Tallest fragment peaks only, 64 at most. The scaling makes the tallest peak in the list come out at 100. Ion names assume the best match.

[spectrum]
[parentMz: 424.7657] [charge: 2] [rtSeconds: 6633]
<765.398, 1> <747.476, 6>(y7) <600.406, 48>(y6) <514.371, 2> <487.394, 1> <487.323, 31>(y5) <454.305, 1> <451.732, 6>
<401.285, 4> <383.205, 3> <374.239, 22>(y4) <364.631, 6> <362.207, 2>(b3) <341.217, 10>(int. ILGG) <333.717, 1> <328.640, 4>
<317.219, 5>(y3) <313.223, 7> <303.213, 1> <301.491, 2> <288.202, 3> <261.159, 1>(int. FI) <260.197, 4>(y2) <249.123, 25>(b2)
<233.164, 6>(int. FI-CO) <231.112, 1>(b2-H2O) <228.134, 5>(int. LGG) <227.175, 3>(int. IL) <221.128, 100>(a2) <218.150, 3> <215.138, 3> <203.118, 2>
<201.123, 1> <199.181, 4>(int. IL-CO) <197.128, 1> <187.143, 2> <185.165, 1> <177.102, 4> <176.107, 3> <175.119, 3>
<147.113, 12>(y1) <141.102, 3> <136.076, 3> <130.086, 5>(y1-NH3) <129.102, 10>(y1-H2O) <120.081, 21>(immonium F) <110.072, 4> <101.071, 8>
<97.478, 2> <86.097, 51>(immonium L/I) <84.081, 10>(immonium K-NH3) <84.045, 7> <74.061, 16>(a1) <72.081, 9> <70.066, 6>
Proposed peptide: TFILGGLK
Conf.: 0.99
Modified residues: none | Mass error: +0.1 ppm | Intensity explained: 79% | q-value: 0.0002 | Stretches of unproven order: none

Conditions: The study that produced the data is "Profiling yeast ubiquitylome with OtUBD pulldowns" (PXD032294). The biological source of the sample is Saccharomyces cerevisiae. Experimental condition: material: whole cell lysate, affinity pulldown eluate; medium: YPD; time: mid-exponential phase. The proteins had been digested by trypsin. MS used: Q Exactive.